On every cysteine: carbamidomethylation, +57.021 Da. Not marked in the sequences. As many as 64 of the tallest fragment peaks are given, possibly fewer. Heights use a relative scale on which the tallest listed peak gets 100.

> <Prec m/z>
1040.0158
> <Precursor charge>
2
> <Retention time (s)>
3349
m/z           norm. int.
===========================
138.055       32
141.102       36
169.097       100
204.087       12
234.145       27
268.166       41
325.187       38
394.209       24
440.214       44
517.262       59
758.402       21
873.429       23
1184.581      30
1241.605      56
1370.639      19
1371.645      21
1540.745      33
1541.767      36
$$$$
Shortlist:
  GDVPAVGLEGPDVDLQGPESK | 0.90
PTMs: none | Formula: C89H143N23O34 | Calculated mass: 2078.0168 Da | Matched intensity: 84% | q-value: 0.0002 | From protein: AHNAK nucleoprotein (AHNAK, A0A3Q2HJF2) | Residues: 5199-5219 | Measured neutral mass: 2078.017 Da
Ion assignments: y2 234.145, y5 517.262, y7 758.402, y8 873.429, y11 1184.581, y12 1241.605, y13 1370.639, y15 1540.745, b5 440.214, internal PA-CO 141.102, internal PA 169.097, internal VPA 268.166, internal PAVG 325.187, y13 M+1 1371.645

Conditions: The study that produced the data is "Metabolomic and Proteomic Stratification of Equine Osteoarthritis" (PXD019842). This one is from Equus caballus. The sample: material: synovial fluid; extract: ProteoMiner depleted. Cleavage enzyme: trypsin. The data come from Q Exactive.